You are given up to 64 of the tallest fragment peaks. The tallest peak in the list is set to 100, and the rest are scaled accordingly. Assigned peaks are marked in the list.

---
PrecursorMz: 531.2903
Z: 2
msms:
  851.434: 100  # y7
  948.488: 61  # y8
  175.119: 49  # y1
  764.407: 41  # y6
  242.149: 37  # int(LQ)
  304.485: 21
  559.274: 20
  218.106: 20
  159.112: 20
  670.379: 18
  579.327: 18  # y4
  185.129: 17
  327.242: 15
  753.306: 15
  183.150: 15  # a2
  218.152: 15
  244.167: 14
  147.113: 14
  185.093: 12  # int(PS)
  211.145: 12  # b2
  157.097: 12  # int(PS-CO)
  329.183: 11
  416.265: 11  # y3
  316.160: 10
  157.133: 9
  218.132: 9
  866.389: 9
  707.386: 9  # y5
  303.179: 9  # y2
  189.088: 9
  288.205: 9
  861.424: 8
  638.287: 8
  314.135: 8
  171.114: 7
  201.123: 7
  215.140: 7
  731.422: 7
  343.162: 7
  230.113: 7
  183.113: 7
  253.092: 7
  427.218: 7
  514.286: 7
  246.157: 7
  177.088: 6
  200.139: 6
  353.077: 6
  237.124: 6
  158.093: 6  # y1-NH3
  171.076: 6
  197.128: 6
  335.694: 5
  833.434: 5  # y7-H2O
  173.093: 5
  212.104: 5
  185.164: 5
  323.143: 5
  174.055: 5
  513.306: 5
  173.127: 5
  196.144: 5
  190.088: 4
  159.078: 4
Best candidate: LPSGQYLQR (very strong, 99%)
PTMs: none
Monoisotopic mass: 1060.5665 Da
Share of listed intensity explained: 47%
Species: Homo sapiens
Measured neutral mass: 1060.566 Da
Order not shown by the fragments: none

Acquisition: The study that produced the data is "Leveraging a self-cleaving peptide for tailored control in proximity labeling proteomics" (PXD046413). Sample origin: Homo sapiens. Conditions of this sample: material: cells; extract: streptavidin pull-down of biotinylated proteins. The protease used was trypsin. Acquisition was done on Q Exactive HF. Where isotope peaks gave a fragment's charge, it was converted to its singly charged m/z.